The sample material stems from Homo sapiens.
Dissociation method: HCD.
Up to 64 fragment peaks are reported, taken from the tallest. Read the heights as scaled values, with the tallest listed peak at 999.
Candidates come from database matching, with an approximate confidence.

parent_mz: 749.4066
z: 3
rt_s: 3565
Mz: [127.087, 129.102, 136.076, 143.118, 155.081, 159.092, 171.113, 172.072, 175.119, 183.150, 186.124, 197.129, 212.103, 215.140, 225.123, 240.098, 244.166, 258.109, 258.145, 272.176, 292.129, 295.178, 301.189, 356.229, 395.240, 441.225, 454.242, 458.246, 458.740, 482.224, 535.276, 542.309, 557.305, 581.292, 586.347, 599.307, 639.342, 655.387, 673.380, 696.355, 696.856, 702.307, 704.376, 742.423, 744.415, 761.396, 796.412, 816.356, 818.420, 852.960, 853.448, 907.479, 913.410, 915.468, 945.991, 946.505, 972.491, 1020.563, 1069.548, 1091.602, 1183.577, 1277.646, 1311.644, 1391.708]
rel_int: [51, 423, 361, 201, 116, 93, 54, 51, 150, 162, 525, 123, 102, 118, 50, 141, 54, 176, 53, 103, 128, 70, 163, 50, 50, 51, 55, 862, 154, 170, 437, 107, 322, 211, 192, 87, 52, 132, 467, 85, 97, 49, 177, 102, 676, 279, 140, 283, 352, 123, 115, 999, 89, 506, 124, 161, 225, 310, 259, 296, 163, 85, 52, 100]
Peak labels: 136.076 [immonium Y]; 143.118 [a2]; 159.092 [immonium W]; 171.113 [b2]; 172.072 [internal NG]; 175.119 [y1]; 186.124 [internal GK]; 240.098 [internal GEA-18]; 258.109 [internal GEA]; 356.229 [b4]; 441.225 [y3-17]; 454.242 [y7^2]; 458.246 [y3]; 542.309 [b5]; 586.347 [y4]; 639.342 [y11^2]; 655.387 [b6]; 673.380 [y5]; 696.355 [y12^2]; 696.856 [y12^2 13C]; 742.423 [b7]; 744.415 [y6]; 796.412 [y14^2]; 852.960 [y15^2]; 907.479 [y7]; 945.991 [y16^2]; 1020.563 [y8]; 1091.602 [y9]; 1277.646 [y11]; 1391.708 [y12]
Assignment: AVGKWLSINGEAIYASKPWR (prob. 99%)
Modified residues: none | Elemental formula: C105H160N28O27 | Calculated mass: 2245.2008 Da | Precursor error: -1.2 ppm | Matched intensity: 54% | Backbone bonds with an ion: 15 of 19 | From protein: Tissue alpha-L-fucosidase (FUCA1, P04066) | Position in protein: 357-376 | Stretches of unproven order: A1-V2, G3-K4, G10-E11, P18-W19